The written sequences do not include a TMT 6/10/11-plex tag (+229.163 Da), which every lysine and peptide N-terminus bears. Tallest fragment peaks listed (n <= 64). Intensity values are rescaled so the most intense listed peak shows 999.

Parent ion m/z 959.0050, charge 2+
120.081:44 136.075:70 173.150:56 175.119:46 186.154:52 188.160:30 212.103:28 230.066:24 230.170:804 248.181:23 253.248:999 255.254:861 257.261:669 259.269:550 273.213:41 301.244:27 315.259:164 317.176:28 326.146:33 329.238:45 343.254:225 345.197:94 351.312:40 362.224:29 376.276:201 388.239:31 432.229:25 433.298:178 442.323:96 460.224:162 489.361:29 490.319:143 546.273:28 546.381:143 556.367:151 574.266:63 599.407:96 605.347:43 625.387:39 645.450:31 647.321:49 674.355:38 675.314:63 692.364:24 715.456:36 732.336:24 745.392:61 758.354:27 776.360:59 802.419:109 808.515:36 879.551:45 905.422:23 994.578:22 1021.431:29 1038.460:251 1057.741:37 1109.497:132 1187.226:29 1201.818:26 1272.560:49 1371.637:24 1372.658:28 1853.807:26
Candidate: DDNTTFDAYVIGK
Estimated probability: 99%
Molecular formula: C80[13C]8H135N17[15N]2O28 | Monoisotopic mass: 1915.9933 Da | Bond coverage: 12 of 12 | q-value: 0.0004 | Source protein: Dienelactone hydrolase domain-containing protein (KIW84_075466, A0A9D4VWR4) | Species: Pisum sativum
Fragment annotation: 376.276 -> y1; 433.298 -> y2; 546.381 -> y3; 645.450 -> y4; 808.515 -> y5; 879.551 -> y6; 994.578 -> y7; 345.197 -> b1; 460.224 -> b2; 574.266 -> b3; 675.314 -> b4; 776.360 -> b5; 1038.460 -> b7; 1109.497 -> b8; 1272.560 -> b9; 1371.637 -> b10; 758.354 -> b5-H2O; 905.422 -> b6-H2O; 1021.431 -> b7-NH3; 432.229 -> a2; 546.273 -> a3; 647.321 -> a4; 120.081 -> imm(F); 136.075 -> imm(Y); 230.170 -> intact tag

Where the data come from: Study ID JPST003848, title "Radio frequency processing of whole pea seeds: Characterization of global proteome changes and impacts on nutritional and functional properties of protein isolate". Taxonomy: Lathyrus oleraceus subsp. oleraceus. Protein cleavage by trypsin. Instrument: Q Exactive.